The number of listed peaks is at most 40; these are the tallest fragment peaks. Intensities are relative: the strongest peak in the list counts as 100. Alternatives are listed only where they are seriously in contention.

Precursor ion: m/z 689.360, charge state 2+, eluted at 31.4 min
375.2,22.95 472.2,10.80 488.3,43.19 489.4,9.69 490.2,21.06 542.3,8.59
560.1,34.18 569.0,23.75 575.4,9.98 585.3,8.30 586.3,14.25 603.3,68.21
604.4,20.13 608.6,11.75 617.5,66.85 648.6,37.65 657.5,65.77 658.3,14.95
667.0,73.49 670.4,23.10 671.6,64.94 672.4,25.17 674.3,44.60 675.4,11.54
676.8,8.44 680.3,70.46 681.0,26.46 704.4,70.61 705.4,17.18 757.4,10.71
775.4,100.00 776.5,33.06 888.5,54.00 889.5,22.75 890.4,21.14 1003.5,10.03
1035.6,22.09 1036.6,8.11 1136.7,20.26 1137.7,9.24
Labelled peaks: y7 (775.4) | y6 (704.4) | precursor-18^2+ (680.3) | y5 or b5 (603.3) | y11^2+ (617.5) | y8 (888.5) | b6 (674.3) | y4 (488.3) | y7 isotope (776.5) | y10^2+ (569.0) | y3 (375.2) | y8 isotope (889.5) | y9 (1035.6) | b4 (490.2) | y10 (1136.7) | y6 isotope (705.4) | y5-17 or b5-17 (586.3) | b6 isotope (675.4) | b4-18 (472.2) | b7-18 (757.4) | b9 (1003.5) | a5 (575.4) | y4 isotope (489.4) | y10 isotope (1137.7) | b5-18 (585.3) | y9 isotope (1036.6)
Candidate sequences:
1) (+57.02)-SPTM(+15.99)LATDLSLR (prob. 80%)
Neutral mass: 1376.705 Da

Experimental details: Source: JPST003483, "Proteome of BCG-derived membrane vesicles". Sample: Mycobacterium tuberculosis variant bovis BCG. Conditions of this sample: strain: BCG; material: membrane vesicles; extract: SDS-PAGE in-gel tryptic digest. Proteins were cut into peptides with trypsin. The experiment used LTQ Orbitrap Velos Pro as its mass spectrometer. MS2 resolution: low (0.5 m/z tolerance).